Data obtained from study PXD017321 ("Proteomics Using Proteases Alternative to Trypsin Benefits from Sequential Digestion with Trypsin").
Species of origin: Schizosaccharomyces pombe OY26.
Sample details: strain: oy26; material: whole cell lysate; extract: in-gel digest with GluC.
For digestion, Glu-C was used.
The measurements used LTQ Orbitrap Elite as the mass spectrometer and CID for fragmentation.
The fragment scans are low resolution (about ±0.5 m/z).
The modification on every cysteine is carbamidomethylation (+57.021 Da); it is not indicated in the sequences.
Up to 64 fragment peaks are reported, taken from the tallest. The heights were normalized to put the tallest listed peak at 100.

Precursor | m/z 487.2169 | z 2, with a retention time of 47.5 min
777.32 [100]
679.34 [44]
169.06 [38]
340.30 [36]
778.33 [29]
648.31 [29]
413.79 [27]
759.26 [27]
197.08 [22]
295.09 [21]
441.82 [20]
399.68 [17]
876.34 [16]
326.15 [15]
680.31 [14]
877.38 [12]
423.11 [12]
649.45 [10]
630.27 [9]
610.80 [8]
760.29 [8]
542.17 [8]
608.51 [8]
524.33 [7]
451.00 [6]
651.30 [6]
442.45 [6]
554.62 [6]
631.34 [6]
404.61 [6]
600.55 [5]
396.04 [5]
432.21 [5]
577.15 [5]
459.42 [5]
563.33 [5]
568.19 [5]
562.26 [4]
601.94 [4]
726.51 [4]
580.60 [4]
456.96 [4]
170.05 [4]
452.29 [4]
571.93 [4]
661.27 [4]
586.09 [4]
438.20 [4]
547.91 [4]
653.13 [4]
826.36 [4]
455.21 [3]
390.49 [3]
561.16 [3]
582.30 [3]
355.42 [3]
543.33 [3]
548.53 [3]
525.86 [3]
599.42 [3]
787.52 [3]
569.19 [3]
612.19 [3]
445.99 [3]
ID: PVESEHFE
Match confidence: 99%
Could also be: none close
Modifications: none; Theoretical neutral mass: 972.4189 Da; Precursor error: +0.4 ppm; Bond coverage: 7 of 7; Protein: Homocysteine synthase (met17, O13326); Residues: 2-9; Neutral mass: 972.419 Da; Residues the ladder does not order: none
Ion assignments:
y2 295.09
y3 432.21
y4 561.16
y5 648.31
y6 777.32
y7 876.34
b2 197.08
b3 326.15
b5 542.17
b6 679.34
b6 2+ 340.30
b7 826.36
b7 2+ 413.79
y5-H2O 630.27
y6-H2O 759.26
b6-H2O 661.27
a2 169.06
a6 651.30
b5 13C 543.33
y5 13C 649.45
b6 13C 680.31
y6-H2O 13C 760.29
y6 13C 778.33